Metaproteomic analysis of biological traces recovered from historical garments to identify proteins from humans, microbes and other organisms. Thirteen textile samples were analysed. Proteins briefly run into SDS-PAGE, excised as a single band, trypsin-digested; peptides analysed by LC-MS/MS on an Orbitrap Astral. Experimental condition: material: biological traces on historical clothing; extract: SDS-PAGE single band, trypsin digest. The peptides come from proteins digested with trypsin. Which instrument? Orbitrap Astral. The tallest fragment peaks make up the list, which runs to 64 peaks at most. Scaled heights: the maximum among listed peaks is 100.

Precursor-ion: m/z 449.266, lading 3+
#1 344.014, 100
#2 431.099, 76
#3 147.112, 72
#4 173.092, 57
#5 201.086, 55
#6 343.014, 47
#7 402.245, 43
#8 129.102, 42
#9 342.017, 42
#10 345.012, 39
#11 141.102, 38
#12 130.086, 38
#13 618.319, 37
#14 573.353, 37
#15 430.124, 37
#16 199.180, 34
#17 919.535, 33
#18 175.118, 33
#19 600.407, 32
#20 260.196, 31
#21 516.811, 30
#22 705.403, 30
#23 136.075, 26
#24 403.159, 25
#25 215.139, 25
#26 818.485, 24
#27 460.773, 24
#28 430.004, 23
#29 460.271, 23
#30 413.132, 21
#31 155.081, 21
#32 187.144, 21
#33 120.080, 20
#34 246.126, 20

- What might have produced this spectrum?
  AELLTLARPYAK (confidence 99%)

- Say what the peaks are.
  147.112 → y(1)+
705.403 → y(6)+
818.485 → y(7)+
919.535 → y(8)+
460.271 → y(8)++
516.811 → y(9)++
573.353 → y(10)++
201.086 → b(2)+
129.102 → y(1)-H2O+
130.086 → y(1)-NH3+
173.092 → a(2)+
136.075 → imm(Y)
460.773 → y(8)++ isotope

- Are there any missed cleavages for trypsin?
  None present.

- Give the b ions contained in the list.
  b2.

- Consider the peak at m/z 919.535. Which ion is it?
  The ion y(8)+ gives the peak at m/z 919.535; it corresponds to the last 8 residues (TLARPYAK), charge 1+.

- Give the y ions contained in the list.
  y1, y6, y7, y8, y9 and y10.